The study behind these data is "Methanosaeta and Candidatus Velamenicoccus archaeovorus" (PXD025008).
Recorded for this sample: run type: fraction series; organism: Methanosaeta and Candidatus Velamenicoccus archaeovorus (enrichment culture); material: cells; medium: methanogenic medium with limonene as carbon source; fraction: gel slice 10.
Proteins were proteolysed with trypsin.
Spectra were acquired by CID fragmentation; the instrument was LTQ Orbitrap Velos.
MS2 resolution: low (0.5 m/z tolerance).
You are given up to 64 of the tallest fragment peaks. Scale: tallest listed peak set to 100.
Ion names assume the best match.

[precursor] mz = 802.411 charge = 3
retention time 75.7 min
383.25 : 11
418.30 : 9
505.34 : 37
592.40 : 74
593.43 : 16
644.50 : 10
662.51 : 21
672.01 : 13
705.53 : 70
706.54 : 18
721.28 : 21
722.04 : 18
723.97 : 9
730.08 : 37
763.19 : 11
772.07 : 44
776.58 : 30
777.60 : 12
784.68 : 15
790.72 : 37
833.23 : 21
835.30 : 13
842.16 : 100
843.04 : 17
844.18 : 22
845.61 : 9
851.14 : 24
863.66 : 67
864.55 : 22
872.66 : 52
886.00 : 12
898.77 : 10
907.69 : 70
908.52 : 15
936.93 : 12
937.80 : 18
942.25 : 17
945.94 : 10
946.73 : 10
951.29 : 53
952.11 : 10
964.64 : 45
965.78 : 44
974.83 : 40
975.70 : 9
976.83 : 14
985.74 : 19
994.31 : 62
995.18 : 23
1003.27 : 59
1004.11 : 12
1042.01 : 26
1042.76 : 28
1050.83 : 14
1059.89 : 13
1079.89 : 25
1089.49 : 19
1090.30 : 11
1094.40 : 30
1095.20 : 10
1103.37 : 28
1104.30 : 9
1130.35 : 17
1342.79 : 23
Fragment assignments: 418.30 [y4+], 505.34 [y5+ +S], 592.40 [y6+ +S], 705.53 [y7+ +L], 776.58 [y8+ +A], 863.66 [y9+ +S], 964.64 [y10+ +T], 844.18 [y16++], 872.66 [y17++ +G], 945.94 [y18++ +F], 974.83 [y19++ +G], 1003.27 [y20++ +G], 1059.89 [y21++ +L], 1103.37 [y22++ +S], 662.51 [b7+], 1342.79 [b13+], 672.01 [b13++], 772.07 [b15++ +VT], 851.14 [b17++ +SA], 907.69 [b18++ +L], 951.29 [b19++ +S], 1079.89 [b22++ +SLG], 1130.35 [b23++ +T], 845.61 [y9-H2O+], 383.25 [b4-H2O+], 644.50 [b7-H2O+], 763.19 [b15-H2O++], 842.16 [b17-H2O++], 898.77 [b18-H2O++], 942.25 [b19-H2O++], 985.74 [b20-H2O++], 994.31 [b20++ or y20-H2O++], 593.43 [y6+ 13C], 706.54 [y7+ 13C], 777.60 [y8+ 13C], 864.55 [y9+ 13C]
Suggested sequence: SISLGGFGPFYTDVTSALSSLGTK
P(correct): 99%
Theoretical neutral mass: 2404.2162 Da
Intensity explained: 69%
Cleavages seen: 17 of 23
Observed mass: 2404.211 Da
Residues the ladder does not order: S1-I2, P9-D13, L21-G22